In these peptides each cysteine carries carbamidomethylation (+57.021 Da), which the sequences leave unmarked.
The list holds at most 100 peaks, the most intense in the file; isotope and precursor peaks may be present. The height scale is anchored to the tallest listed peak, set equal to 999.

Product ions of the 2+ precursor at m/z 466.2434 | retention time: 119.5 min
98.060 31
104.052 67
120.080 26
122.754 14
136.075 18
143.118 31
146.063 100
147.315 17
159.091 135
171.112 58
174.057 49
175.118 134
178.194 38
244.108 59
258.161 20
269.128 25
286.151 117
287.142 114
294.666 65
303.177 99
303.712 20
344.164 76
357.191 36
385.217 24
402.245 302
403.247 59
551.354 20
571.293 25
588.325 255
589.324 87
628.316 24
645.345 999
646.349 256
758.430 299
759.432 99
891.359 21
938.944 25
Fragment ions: 175.118: y1 +R, 303.177: y2 +Q, 402.245: y3 +V, 588.325: y4 +W, 294.666: y4^2, 645.345: y5 +G, 758.430: y6 +L, 174.057: b1 +(ac)-M, 287.142: b2 +L, 344.164: b3 +G, 286.151: y2-NH3, 385.217: y3-NH3, 571.293: y4-NH3, 628.316: y5-NH3, 269.128: b2-H2O, 146.063: a1, 143.118: internal-LG-CO, 171.112: internal-LG, 244.108: internal-GW, 357.191: internal-LGW, 104.052: immonium M, 159.091: immonium W, 403.247: y3 isotope, 589.324: y4 isotope, 646.349: y5 isotope, 759.432: y6 isotope
Sequence: (ac)-MLGWVQR
Match probability: 99%
Modifications: acetylation on the N-terminus | Elemental formula: C42H66N12O10S | Precursor mass error: -2.5 ppm | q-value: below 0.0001 | Measured neutral mass: 930.472 Da

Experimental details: The sample derives from Homo sapiens. Conditions of this sample: material: retinal pigment epithelium, organelle-enriched fraction; clinical group: early AMD (Minnesota Grading System stage 2). The protease used was trypsin. MS instrument: Orbitrap Fusion Lumos.